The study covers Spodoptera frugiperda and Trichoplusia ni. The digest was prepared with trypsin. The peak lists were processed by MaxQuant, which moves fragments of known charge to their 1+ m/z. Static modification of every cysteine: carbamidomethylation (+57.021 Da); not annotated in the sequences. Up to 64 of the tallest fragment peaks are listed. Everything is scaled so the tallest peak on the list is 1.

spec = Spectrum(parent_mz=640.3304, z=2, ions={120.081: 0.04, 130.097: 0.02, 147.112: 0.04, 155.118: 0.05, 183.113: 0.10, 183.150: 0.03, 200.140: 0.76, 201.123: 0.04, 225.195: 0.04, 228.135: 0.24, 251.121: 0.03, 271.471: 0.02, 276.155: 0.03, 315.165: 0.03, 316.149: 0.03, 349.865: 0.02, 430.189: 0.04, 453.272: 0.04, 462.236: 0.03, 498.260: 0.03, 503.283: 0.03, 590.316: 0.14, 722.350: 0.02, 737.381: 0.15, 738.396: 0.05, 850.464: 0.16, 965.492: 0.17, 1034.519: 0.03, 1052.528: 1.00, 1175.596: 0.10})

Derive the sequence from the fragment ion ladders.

A neutral mass of 1278.646 Da follows from the precursor at m/z 640.3304 with charge 2+.

The y ladder begins at 19.018 (water plus a proton) and is read from the C-terminus:
y1 147.112: +128.094 = K
y2 276.155: +129.043 = E
y4 503.283: +227.128 = a gap, perhaps A + R, or L/I + N, or Q + V
y5 590.316: +87.033 = S
y6 737.381: +147.065 = F
y7 850.464: +113.083 = L/I
y8 965.492: +115.028 = D
y9 1052.528: +87.036 = S
Step from the last y ion to MH+: 227.13 = a gap, perhaps A + R, or L/I + N, or Q + V

Stepping through the b ions from the N-terminus, beginning from a proton (1.007):
b2 228.135: +227.128 = a gap, perhaps A + R, or L/I + N, or Q + V
b3 315.165: +87.030 = S
b4 430.189: +115.024 = D

That gives [227.128 Da]SDLFS[227.128 Da]EK; these steps do not settle the rest. Each L may be isoleucine.

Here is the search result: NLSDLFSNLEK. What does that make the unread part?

- NL: calculated 227.127, observed 227.128
- NL: calculated 227.127, observed 227.128
Whole peptide: calculated 1278.646 Da, measured 1278.646.

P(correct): 99%
Peak labels: 147.112 -> y1, 276.155 -> y2, 503.283 -> y4, 590.316 -> y5, 737.381 -> y6, 850.464 -> y7, 965.492 -> y8, 1052.528 -> y9, 228.135 -> b2, 315.165 -> b3, 430.189 -> b4, 1034.519 -> y9-H2O, 200.140 -> a2, 183.113 -> int(LS-H2O), 201.123 -> int(LS), 316.149 -> int(LSD), 462.236 -> int(LFSN), 120.081 -> imm(F)